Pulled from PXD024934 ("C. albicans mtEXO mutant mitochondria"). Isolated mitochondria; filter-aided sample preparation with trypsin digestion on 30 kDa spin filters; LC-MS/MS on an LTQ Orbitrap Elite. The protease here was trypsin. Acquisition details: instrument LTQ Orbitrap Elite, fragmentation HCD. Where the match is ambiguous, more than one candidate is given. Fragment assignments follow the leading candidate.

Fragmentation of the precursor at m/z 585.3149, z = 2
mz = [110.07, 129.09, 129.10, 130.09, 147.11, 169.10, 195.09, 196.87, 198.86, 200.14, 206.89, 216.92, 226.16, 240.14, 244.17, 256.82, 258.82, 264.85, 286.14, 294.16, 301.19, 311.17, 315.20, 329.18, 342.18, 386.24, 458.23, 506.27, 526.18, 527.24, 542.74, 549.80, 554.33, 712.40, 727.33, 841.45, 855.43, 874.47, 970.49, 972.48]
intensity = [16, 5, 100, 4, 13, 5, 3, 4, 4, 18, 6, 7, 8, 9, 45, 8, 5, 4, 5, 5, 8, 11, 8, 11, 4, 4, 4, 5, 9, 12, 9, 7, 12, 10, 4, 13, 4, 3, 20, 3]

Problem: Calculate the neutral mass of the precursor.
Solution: Using (m/z − 1.00728) × 2, the mass is 1168.615 Da.

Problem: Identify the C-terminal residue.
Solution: Lysine, K.

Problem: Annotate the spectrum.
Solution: y1-H2O at 129.10, y1-NH3 at 130.09, y1 at 147.11, int. AP at 169.10, b2 at 200.14, y2-H2O at 226.16, int. APA at 240.14, y2 at 244.17, a3 at 301.19, b3-H2O at 311.17, y3 at 315.20, b3 at 329.18, y4 at 386.24, b4 at 458.23, y11++ at 549.80, y6 at 554.33, y8 at 712.40, y9 at 841.45, b9 at 855.43, y10 at 970.49

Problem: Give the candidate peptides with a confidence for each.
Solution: AKEESAPAAAPK (99%)

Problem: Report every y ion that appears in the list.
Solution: y1, y2, y3, y4, y6, y8, y9, y10 and y11.

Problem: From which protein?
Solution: dihydrolipoyllysine-residue succinyltransferase (KGD2, A0A1D8PTH3), residues 158 to 169.